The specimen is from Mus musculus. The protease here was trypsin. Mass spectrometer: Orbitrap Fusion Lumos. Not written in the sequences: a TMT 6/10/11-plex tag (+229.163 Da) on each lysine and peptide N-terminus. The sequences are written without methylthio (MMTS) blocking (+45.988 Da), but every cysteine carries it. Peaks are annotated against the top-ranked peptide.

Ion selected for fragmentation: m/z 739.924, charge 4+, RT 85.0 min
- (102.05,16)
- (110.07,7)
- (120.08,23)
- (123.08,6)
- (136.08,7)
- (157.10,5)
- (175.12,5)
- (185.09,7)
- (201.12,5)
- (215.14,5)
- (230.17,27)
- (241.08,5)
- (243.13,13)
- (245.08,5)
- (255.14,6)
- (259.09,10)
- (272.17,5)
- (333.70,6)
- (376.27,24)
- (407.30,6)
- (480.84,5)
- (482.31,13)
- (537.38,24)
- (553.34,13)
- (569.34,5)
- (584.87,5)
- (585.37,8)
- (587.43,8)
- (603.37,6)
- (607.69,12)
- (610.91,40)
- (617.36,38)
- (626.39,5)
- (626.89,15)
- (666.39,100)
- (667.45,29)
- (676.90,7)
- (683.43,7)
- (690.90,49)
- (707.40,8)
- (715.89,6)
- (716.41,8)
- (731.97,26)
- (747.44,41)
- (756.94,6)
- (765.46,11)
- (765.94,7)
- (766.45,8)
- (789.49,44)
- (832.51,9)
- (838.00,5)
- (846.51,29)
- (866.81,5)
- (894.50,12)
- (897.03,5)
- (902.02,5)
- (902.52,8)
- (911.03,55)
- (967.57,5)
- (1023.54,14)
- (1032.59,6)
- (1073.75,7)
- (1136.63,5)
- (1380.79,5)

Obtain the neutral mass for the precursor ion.
That works out to 2955.667 Da: (m/z − 1.00728) × 4.

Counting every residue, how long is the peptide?
Its length is 21 residues.

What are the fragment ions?
175.12,y1
272.17,y2
482.31,y4
569.34,y5
666.39,y6
333.70,y6(2+)
765.46,y7
894.50,y8
1023.54,y9
1136.63,y10
587.43,b1
407.30,b3(2+)
480.84,b4(2+)
1073.75,b5
537.38,b5(2+)
610.91,b6(2+)
667.45,b7(2+)
731.97,b8(2+)
789.49,b9(2+)
846.51,b10(2+)
911.03,b11(2+)
967.57,b12(2+)
255.14,y2-NH3
838.00,b10-NH3(2+)
902.02,b11-H2O(2+)
902.52,b11-NH3(2+)
157.10,internal PS-CO
185.09,internal PS
215.14,internal LE-CO
241.08,internal EE-H2O
243.13,internal LE
245.08,internal ED
259.09,internal EE
102.05,imm E
120.08,imm F
230.17,tag ion

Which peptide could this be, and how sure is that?
KLLFLFLEDNELEEVPSPLPR (prob. 99%)

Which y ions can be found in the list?
y1, y2, y4, y5, y6, y7, y8, y9 and y10.

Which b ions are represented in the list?
b1, b3, b4, b5, b6, b7, b8, b9, b10, b11 and b12.

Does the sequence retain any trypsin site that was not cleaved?
1, on the C-terminal side of K1.